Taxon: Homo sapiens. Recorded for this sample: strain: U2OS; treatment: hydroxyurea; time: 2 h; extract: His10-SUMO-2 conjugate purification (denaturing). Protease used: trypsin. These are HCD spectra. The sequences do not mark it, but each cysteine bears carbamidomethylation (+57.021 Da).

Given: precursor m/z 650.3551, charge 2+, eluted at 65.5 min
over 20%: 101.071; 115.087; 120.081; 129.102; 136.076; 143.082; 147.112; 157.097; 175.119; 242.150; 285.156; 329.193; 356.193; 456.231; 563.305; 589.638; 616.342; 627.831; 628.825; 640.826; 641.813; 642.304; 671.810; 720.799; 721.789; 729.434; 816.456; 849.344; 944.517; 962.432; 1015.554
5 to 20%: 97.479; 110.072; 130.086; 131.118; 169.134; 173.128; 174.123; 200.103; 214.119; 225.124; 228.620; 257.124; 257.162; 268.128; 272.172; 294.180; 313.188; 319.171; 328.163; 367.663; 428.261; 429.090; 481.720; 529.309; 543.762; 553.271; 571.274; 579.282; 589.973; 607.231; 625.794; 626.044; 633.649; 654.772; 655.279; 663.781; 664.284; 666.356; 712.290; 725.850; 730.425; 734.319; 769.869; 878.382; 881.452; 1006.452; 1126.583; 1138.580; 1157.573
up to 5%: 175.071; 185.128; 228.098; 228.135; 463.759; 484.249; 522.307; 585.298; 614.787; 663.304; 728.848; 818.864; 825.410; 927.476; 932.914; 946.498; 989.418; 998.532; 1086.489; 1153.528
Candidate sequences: {"(carb)-LQAQSLSTVGPR": "firm, 99%"}
PTMs: carbamylation on the N-terminus
Elemental formula: C54H94N18O19
Theoretical neutral mass: 1298.6943 Da
Share of listed intensity explained: 41%
Protein: U4/U6.U5 tri-snRNP-associated protein 1 (SART1, O43290)
Residues the ladder does not order: S5-L6
Matched peaks: 175.119 is y1, 272.172 is y2, 329.193 is y3, 428.261 is y4, 529.309 is y5, 616.342 is y6, 816.456 is y8, 944.517 is y9, 1015.554 is y10, 157.097 is b1, 285.156 is b2, 356.193 is b3, 484.249 is b4, 463.759 is y9-18(2+), 998.532 is y10-17, 1126.583 is y11-17, 563.305 is y11-18(2+), 268.128 is b2-17, 553.271 is b5-18, 666.356 is b6-18, 129.102 is a1, 257.162 is a2, 328.163 is int(QAQ), 101.071 is imm(Q)